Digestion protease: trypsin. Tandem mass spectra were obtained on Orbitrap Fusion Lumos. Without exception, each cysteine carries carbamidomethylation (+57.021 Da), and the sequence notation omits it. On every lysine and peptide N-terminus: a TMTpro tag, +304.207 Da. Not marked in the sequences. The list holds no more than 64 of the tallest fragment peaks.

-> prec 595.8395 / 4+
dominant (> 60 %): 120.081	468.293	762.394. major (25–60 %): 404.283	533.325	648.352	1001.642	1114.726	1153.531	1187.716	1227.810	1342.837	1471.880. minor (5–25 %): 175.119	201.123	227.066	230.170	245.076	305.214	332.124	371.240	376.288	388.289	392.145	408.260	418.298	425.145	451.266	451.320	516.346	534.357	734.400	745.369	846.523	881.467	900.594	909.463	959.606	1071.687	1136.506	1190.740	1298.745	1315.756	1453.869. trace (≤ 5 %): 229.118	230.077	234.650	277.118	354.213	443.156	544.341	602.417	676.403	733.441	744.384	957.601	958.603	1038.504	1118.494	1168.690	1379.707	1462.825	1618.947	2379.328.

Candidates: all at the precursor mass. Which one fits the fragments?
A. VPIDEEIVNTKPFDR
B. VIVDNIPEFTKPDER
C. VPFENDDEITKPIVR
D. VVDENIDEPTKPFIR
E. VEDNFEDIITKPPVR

E - VEDNFEDIITKPPVR. Matched ions (b and y): 2 for A, 3 for B, 2 for C, 2 for D and 19 for E.

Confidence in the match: confident, 99%
Marked peaks: 120.08 = imm F | 175.12 = y1 | 201.12 = internal-DI-CO | 227.07 = internal-ED-H2O | 229.12 = internal-DI | 230.08 = internal-DN | 234.65 = y4++ | 245.08 = internal-ED | 277.12 = internal-FE | 305.21 = cleaved tag | 354.21 = y3-NH3 | 371.24 = y3 | 376.29 = a1 | 392.15 = internal-FED | 404.28 = b1 | 451.27 = y4-NH3 | 468.29 = y4 | 516.35 = internal-TK-H2O | 533.33 = b2 | 534.36 = internal-TK | 648.35 = b3 | 734.40 = a4 | 744.38 = b4-H2O | 745.37 = b4-NH3 | 762.39 = b4 | 881.47 = a5 | 900.59 = y5 | 909.46 = b5 | 1001.64 = y6 | 1038.50 = b6 | 1114.73 = y7 | 1136.51 = b7-NH3 | 1153.53 = b7 | 1227.81 = y8 | 1342.84 = y9 | 1379.71 = b9 | 1453.87 = y10-H2O | 1471.88 = y10 | 1618.95 = y11